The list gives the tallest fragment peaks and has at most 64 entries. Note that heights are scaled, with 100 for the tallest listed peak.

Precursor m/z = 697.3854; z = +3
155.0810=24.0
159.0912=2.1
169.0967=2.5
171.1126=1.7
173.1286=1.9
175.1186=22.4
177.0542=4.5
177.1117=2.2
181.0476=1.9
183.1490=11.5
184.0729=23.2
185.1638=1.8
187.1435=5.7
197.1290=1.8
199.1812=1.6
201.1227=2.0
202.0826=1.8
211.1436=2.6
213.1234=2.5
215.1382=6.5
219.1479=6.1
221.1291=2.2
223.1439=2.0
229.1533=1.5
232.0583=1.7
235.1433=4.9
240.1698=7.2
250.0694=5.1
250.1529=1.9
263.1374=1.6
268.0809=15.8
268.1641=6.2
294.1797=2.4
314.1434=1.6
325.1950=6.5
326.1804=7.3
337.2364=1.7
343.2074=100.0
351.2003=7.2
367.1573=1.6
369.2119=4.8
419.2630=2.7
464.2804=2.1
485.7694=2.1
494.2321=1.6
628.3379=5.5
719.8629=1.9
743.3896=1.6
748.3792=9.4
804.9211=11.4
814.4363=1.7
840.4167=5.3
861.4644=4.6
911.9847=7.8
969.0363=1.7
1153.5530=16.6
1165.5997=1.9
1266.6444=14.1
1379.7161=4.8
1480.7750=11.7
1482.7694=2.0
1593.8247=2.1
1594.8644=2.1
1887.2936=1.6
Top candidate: GPITLLGQQPDRAALTDPAR
Match probability: 99%
PTMs: none
Molecular formula: C90H152N28O29
Monoisotopic mass: 2089.1280 Da
Error: +3.0 ppm
Share of listed intensity explained: 62%
Cleavages seen: 10 of 19
Measured neutral mass: 2089.134 Da
Termini: one end was not made by the enzyme
Identified fragments:
155.0810 b2
169.0967 internal-PA
171.1126 internal-LG
175.1186 y1
183.1490 internal-PI-CO
187.1435 internal-IT-CO
197.1290 internal-IT-H2O
211.1436 internal-PI
215.1382 internal-IT
240.1698 a3
250.1529 b3-H2O
268.1641 b3
314.1434 internal-GQQ
325.1950 y3-H2O
326.1804 y3-NH3
343.2074 y3
351.2003 b4-H2O
369.2119 b4
464.2804 b5-H2O
485.7694 y9 2+
719.8629 y13 2+
748.3792 y14 2+
804.9211 y15 2+
814.4363 y8
861.4644 y16 2+
911.9847 y17 2+
1165.5997 y11-NH3

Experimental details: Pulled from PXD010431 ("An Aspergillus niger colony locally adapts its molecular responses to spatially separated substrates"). The analysed material came from Aspergillus niger. Conditions of this sample: extract: tryptic peptides. enzyme=trypsin. The spectra were recorded on Q Exactive.